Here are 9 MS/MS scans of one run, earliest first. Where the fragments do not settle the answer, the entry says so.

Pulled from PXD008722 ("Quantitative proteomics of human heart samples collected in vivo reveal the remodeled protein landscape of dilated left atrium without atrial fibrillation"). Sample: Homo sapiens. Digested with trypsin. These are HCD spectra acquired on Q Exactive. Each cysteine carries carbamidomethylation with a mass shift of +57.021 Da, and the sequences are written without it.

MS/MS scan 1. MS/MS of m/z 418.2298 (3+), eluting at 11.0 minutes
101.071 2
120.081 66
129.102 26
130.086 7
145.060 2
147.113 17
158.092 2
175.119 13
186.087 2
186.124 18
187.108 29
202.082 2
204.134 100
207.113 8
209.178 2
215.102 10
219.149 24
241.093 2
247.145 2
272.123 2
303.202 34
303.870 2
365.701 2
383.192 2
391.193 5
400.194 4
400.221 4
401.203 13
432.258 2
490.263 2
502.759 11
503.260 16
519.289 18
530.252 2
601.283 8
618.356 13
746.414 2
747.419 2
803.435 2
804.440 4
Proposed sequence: no confident match

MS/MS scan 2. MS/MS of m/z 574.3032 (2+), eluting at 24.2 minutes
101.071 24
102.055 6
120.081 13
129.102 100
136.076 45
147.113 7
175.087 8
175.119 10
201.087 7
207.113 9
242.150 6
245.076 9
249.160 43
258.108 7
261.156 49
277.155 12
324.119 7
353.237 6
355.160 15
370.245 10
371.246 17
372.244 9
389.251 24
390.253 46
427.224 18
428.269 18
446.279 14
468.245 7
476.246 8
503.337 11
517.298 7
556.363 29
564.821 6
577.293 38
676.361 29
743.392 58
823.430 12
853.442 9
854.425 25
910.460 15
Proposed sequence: YLQPEQIEK
Chance of being right: 70%
Alternative assignments: n/a
Assigned peaks:
101.071 24 immonium Q
102.055 6 immonium E
120.081 13 none
129.102 100 y_1-H2O
136.076 45 immonium Y
147.113 7 y_1
175.087 8 none
175.119 10 none
201.087 7 none
207.113 9 none
242.150 6 none
245.076 9 none
249.160 43 a_2
258.108 7 none
261.156 49 none
277.155 12 b_2
324.119 7 none
353.237 6 none
355.160 15 int QPE
370.245 10 none
371.246 17 none
372.244 9 none
389.251 24 none
390.253 46 none
427.224 18 y_7-H2O^2+
428.269 18 none
446.279 14 none
468.245 7 int LQPE
476.246 8 none
503.337 11 none
517.298 7 y_4
556.363 29 none
564.821 6 none
577.293 38 none
676.361 29 none
743.392 58 y_6
823.430 12 none
853.442 9 y_7-H2O
854.425 25 b_7-H2O
910.460 15 none

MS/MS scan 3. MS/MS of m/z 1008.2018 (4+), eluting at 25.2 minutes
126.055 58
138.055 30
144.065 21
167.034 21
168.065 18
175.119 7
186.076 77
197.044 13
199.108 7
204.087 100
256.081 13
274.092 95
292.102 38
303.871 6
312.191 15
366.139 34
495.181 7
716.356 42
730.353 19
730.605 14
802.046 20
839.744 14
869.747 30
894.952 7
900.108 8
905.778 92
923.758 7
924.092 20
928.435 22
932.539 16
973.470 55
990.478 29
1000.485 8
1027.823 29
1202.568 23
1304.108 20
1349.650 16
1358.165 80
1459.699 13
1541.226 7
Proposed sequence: none found

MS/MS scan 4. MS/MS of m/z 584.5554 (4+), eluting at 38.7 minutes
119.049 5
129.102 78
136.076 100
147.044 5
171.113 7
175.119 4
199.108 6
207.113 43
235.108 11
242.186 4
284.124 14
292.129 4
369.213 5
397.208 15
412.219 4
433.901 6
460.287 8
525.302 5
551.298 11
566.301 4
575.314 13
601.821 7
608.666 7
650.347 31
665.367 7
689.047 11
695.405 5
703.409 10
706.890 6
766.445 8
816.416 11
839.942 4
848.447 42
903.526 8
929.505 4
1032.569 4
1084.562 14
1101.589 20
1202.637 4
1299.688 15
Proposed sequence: no confident match

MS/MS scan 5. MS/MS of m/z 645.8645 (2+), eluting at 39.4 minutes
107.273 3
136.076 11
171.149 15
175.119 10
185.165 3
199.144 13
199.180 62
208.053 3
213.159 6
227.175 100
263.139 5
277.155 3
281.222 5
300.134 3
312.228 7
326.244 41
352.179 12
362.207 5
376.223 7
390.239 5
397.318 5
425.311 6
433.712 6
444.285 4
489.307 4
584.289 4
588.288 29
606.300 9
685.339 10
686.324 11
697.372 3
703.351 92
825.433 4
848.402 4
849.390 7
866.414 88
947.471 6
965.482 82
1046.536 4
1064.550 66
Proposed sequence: no peptide assigned

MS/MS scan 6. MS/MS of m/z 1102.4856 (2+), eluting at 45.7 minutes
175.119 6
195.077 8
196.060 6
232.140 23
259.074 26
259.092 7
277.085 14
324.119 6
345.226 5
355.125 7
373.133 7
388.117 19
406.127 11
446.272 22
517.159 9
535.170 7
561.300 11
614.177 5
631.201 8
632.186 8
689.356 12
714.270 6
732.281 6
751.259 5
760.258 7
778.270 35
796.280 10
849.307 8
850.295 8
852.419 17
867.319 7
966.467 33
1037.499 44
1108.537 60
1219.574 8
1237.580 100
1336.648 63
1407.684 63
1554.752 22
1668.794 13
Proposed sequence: no confident match

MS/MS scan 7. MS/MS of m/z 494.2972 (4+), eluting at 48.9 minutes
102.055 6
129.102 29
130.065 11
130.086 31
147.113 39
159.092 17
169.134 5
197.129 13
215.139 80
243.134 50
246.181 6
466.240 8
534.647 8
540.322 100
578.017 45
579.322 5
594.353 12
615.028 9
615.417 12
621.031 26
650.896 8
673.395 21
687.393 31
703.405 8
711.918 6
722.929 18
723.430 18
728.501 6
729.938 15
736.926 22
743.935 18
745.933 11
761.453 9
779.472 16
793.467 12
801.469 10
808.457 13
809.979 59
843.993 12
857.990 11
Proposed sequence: IEIPVIGRPRPNISWVK
Chance of being right: 90%
Alternative assignments: n/a
Elemental formula: C92H152N26O22 | Mass error: +1.1 ppm | Organism: Homo sapiens
Assigned peaks:
102.055 6 immonium E
129.102 29 y_1-H2O
130.065 11 none
130.086 31 y_1-NH3
147.113 39 y_1
159.092 17 immonium W
169.134 5 int PV-CO
197.129 13 int PV
215.139 80 a_2
243.134 50 b_2
246.181 6 y_2
466.240 8 none
534.647 8 none
540.322 100 y_14^3+
578.017 45 y_15^3+
579.322 5 none
594.353 12 none
615.028 9 none
615.417 12 none
621.031 26 y_16^3+
650.896 8 none
673.395 21 none
687.393 31 none
703.405 8 y_12-NH3^2+
711.918 6 y_12^2+
722.929 18 none
723.430 18 none
728.501 6 none
729.938 15 none
736.926 22 none
743.935 18 none
745.933 11 none
761.453 9 y_13^2+
779.472 16 none
793.467 12 none
801.469 10 y_14-NH3^2+
808.457 13 none
809.979 59 y_14^2+
843.993 12 none
857.990 11 none
Likely also present: HGATVLTALGGILKK (3+), giving 466.24 -> b_5, 579.32 -> b_6, 615.42 -> y_6, 728.50 -> y_7

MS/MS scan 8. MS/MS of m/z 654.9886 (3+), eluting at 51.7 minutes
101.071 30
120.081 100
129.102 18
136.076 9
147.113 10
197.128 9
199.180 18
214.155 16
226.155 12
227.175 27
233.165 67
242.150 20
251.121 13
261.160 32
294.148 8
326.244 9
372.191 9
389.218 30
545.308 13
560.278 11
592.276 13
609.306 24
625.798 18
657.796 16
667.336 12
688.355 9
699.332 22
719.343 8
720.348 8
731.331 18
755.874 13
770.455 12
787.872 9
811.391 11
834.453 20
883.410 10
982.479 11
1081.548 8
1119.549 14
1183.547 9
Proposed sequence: FLQLFMSDM(+15.99)PKPAFM(+15.99)K
Chance of being right: 99%
Alternative assignments: n/a
Elemental formula: C91H139N19O23S3 | Mass error: -0.7 ppm | Organism: Homo sapiens
Assigned peaks:
101.071 30 immonium Q
120.081 100 immonium F
129.102 18 y_1-H2O
136.076 9 none
147.113 10 y_1
197.128 9 none
199.180 18 none
214.155 16 int LQ-CO
226.155 12 int PK
227.175 27 none
233.165 67 a_2
242.150 20 int LQ
251.121 13 none
261.160 32 b_2
294.148 8 y_2
326.244 9 none
372.191 9 b_3-NH3
389.218 30 b_3
545.308 13 y_5-CH4SO
560.278 11 y_10-CH4SO^2+
592.276 13 y_10^2+
609.306 24 y_5
625.798 18 y_11-CH4SO^2+
657.796 16 y_11^2+
667.336 12 none
688.355 9 none
699.332 22 y_12-CH4SO^2+
719.343 8 none
720.348 8 none
731.331 18 y_12^2+
755.874 13 y_13-CH4SO^2+
770.455 12 y_7-CH4SO
787.872 9 y_13^2+
811.391 11 none
834.453 20 y_7
883.410 10 none
982.479 11 none
1081.548 8 none
1119.549 14 y_10-CH4SO
1183.547 9 y_10

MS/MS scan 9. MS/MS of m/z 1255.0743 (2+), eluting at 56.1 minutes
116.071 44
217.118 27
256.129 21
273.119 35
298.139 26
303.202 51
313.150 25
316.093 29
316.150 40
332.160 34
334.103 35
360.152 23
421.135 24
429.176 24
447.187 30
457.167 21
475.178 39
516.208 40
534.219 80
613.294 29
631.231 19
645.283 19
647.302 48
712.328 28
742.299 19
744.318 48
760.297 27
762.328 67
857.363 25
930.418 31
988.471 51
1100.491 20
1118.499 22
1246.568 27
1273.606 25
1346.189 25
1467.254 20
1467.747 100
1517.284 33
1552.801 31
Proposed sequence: unknown